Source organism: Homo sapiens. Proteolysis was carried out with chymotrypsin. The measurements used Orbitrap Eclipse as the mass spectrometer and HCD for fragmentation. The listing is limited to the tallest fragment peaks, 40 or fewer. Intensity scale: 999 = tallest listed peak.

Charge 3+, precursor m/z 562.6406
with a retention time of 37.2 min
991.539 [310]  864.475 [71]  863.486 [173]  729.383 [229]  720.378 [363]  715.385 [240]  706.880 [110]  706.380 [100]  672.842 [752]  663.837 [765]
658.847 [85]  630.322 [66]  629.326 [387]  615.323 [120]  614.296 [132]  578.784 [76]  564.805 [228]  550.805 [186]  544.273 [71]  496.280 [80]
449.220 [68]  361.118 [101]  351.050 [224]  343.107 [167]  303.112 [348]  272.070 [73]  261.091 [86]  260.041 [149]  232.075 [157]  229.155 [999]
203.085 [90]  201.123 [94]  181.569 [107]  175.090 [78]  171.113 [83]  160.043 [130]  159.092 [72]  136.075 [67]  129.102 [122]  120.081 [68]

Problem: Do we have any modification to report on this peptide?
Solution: Modifications to report: none.

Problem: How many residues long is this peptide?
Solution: Residues: 15.

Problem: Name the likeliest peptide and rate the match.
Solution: VAAIRSQHQHESLPL, 99%

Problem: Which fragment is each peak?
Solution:
  171.11 b2+
  201.12 internal SL
  229.16 y2+
  496.28 b9++
  564.81 b10++
  629.33 b11++
  663.84 b12-H2O++
  672.84 b12++
  720.38 b13-H2O++
  729.38 b13++
  863.49 b8+
  991.54 b9+

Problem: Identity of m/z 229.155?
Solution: Peak m/z 229.155 -> y2+: the last 2 residues (PL), charge 1+.